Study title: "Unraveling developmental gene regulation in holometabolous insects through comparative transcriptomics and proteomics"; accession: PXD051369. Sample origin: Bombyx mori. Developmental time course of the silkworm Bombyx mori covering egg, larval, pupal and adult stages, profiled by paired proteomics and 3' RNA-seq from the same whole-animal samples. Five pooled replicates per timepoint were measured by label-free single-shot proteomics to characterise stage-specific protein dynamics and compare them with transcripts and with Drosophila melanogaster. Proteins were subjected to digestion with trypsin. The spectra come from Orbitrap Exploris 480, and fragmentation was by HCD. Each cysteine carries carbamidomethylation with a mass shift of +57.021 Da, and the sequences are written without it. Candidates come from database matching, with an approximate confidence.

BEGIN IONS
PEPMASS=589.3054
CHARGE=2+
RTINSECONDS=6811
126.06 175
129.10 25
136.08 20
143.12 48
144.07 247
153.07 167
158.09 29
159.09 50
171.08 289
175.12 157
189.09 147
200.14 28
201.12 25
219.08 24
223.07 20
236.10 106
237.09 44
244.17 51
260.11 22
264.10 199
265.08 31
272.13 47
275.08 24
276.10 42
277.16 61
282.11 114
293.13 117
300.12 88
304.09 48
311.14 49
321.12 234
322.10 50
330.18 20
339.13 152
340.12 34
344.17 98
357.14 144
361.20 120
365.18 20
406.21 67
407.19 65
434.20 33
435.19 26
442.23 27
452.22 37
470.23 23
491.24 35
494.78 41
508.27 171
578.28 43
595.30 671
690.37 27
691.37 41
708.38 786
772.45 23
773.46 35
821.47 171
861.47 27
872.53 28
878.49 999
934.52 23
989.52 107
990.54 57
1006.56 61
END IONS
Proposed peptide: (+42.01)-EQGLLSFWR
Confidence in the match: 85%
Alternative assignments: none of these (prob. 15%)
Modified residues: acetylation on the N-terminus | Formula: C55H80N14O15 | Precursor mass error: +3.0 ppm | Intensity explained: 65% | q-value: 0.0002 | Source protein: ADP/ATP translocase (ANT, Q86PG2) | Position in protein: 66-74 | Species: Bombyx mori | Neutral mass: 1176.596 Da
Ion assignments: a1 at 144.07, y1-NH3 at 158.09, Imm-W at 159.09, y1 at 175.12, LS internal at 201.12, a2 at 272.13, b2-H2O at 282.11, b2 at 300.12, b3-H2O at 339.13, b3-NH3 at 340.12, y2-NH3 at 344.17, b3 at 357.14, y2 at 361.20, a4 at 442.23, b4-H2O at 452.22, b4 at 470.23, y3-NH3 at 491.24, y8-H2O²⁺ at 494.78, y3 at 508.27, y4-NH3 at 578.28, y4 at 595.30, y5-H2O at 690.37, y5 at 708.38, y6 at 821.47, y7-NH3 at 861.47, y7 at 878.49, y8-NH3 at 989.52, y8 at 1006.56